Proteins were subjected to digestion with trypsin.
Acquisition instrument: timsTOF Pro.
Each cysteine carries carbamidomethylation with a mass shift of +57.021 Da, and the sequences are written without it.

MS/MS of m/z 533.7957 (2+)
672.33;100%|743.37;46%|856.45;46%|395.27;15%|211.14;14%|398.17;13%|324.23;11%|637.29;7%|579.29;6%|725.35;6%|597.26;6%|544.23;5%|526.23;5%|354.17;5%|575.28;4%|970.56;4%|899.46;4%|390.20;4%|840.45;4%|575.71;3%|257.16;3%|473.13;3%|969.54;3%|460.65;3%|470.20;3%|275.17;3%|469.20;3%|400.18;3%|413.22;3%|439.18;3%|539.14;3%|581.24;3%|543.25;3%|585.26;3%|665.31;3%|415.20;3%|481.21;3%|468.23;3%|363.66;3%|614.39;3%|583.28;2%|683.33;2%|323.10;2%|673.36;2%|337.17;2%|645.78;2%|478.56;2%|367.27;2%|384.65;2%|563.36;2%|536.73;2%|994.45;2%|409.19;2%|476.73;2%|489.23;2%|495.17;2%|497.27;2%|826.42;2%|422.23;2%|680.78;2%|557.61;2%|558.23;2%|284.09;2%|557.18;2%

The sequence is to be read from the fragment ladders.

The precursor at m/z 533.7957, charge 2+, has a neutral mass of 1065.577 Da.

The y series is read from the C-terminus and starts from water plus a proton (19.018):
y 390.20: +371.18 = an unread stretch
y 575.28: +185.08 = tentatively A + N, or G + Q, order unknown
y 672.33: +97.05 = P
y 743.37: +71.04 = A
y 856.45: +113.08 = L/I
y 969.54: +113.09 = L/I
Gap between the last y ion and the whole peptide (MH+): 97.04 = P

b-ion series, N-terminus onward, starting at 1.007 (a proton):
b2 211.14: +210.13 = tentatively L/I + P, order unknown
b3 324.23: +113.09 = L/I
b4 395.27: +71.04 = A
b6 563.36: +168.09 = tentatively A + P, order unknown

Across the two ladders, b 563.36 to the complement of y 575.28: 71.05 = A
Across the two ladders, b 563.36 to the complement of y 390.20: 114.03 = N

Partial sequence: PLLAPAN(371.18 Da). Each L may be isoleucine.

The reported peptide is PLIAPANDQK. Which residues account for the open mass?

DQK weighs 371.180, for the gap of 371.18.
Peptide mass: 1065.582 Da (calculated).

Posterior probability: 0.99
Peak assignments: b2 = 211.14; b3 = 324.23; int. APAN = 354.17; a4 = 367.27; y3 = 390.20; b4 = 395.27; int. PAND = 398.17; int. PANDQ = 526.23; b6 = 563.36; y5 = 575.28; y6 = 672.33; y7-18 = 725.35; y7 = 743.37; y8 = 856.45; y9 = 969.54